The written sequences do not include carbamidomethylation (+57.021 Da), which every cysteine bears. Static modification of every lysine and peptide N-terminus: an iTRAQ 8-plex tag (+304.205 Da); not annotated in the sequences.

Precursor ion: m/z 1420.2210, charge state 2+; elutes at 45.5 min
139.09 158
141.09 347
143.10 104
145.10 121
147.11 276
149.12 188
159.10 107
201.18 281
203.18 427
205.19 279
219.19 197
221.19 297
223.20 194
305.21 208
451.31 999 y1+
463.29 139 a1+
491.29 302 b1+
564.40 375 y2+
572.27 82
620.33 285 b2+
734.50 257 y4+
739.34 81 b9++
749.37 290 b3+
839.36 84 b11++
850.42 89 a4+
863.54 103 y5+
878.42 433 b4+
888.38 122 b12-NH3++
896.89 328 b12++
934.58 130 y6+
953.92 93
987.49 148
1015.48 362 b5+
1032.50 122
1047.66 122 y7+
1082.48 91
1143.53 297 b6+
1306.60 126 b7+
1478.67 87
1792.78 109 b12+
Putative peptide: WEEEHQYGNAEDIAEGIIK - 99%
Modifications: only the fixed ones | Calculated monoisotopic mass: 2838.4286 Da | Precursor mass error: -0.4 ppm | Backbone bonds with an ion: 15 of 18 | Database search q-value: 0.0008 | Residues the ladder does not order: G8-N9, A10-E11, G16-I17

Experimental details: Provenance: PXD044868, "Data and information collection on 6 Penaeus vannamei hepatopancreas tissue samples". The sample derives from Penaeus vannamei. Proteins were subjected to digestion with trypsin. Mass spectrometer: Q Exactive HF.